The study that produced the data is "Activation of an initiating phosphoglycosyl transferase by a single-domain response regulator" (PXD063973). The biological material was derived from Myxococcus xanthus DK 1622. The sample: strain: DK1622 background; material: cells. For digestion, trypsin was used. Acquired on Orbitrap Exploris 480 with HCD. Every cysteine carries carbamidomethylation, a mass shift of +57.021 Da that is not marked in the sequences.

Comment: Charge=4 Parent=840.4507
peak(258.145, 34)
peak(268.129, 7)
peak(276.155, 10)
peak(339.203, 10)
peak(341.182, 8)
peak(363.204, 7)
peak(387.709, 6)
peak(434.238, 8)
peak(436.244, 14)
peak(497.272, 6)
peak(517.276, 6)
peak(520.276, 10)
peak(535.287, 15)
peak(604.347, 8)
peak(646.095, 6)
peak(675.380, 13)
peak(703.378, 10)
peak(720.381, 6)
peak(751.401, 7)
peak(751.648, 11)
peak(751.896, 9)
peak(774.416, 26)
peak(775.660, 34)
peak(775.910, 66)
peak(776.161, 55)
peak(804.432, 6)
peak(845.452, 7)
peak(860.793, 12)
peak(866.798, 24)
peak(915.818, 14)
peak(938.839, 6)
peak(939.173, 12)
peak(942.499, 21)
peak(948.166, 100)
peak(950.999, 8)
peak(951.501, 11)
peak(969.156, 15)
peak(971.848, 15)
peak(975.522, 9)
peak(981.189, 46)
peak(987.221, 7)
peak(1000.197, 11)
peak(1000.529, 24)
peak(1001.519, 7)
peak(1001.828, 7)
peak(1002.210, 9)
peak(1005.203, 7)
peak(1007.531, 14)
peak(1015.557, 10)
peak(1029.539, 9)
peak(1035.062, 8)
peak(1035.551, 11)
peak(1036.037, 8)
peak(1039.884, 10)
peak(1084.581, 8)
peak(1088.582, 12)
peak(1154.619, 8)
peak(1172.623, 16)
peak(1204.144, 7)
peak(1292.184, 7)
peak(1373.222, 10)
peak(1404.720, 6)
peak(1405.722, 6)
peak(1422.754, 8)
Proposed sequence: VAAPPPAATPAAPAPAAEKPVEKPGHQVTSPFVGT
Reliability: high
Chemical formula: C153H240N40O45 | Calculated mass: 3357.7721 Da | Mass error: +0.5 ppm | Matched intensity: 19% | Backbone bonds with an ion: 10 of 34 | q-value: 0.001 | Protein: Biotin carboxyl carrier protein of acetyl-CoA carboxylase (accB, Q1D0B8) | Protein positions: 97-131 | Taxon: Myxococcus xanthus | Observed mass: 3357.774 Da | Peptide ends: one end was not made by the enzyme
Interpreted peaks:
y3-H2O	258.15
y3	276.16
b4	339.20
y5	520.28
b7	604.35
b8	675.38
y31^3	1007.53
b12	1015.56
y32^3	1039.88
y21^2	1088.58
y23^2	1172.62
b26-NH3^2	1204.14
y26^2	1292.18
y29-H2O^2	1404.72
b17	1422.75